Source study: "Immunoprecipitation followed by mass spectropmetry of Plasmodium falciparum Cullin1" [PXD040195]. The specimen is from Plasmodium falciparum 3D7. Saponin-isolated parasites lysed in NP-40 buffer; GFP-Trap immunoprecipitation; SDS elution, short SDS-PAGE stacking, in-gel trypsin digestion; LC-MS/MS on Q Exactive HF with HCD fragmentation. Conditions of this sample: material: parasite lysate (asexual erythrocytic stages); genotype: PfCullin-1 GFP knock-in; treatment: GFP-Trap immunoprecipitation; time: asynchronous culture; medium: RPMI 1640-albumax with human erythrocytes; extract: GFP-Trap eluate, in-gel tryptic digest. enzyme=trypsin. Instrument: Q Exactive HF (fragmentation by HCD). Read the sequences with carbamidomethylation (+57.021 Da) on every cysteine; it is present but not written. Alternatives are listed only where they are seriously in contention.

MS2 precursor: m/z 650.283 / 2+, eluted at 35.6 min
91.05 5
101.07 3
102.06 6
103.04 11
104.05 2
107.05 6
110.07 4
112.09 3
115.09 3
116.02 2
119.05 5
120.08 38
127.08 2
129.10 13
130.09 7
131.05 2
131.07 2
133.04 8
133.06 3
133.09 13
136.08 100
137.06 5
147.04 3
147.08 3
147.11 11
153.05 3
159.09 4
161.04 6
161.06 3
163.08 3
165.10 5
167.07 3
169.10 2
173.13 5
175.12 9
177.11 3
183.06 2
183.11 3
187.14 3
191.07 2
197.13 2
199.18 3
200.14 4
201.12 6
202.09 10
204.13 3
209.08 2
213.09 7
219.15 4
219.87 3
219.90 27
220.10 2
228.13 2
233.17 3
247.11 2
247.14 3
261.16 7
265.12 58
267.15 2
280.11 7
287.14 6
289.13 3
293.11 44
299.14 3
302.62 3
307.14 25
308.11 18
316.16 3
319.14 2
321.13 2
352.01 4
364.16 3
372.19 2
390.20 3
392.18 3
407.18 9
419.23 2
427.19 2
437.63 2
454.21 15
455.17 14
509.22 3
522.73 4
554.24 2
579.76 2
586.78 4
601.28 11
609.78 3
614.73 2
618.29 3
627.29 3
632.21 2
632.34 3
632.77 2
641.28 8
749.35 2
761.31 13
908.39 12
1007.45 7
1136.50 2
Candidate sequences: {"YEVFCFFCK": "almost certain, 99%"}
Modifications: only the fixed ones
Theoretical neutral mass: 1298.5464 Da
Bonds covered: 8 of 8
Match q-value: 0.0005
Ions assigned: {"imm(Y)": 136.08, "a2": 265.12, "b2": 293.11, "imm(F)": 120.08, "y2": 307.14, "int FC": 308.11, "y3": 454.21, "y5": 761.31, "y1-H2O": 129.10, "y6": 908.39, "y4": 601.28, "y1": 147.11, "int VFC": 407.18, "p-H2O^2+": 641.28, "imm(C(cam))": 133.04, "y1-NH3": 130.09, "y7": 1007.45, "int FC-CO": 280.11, "imm(E)": 102.06, "int VF-CO": 219.15, "y2-H2O": 289.13, "int VF": 247.14, "b3": 392.18, "int VFCF": 554.24, "y8": 1136.50}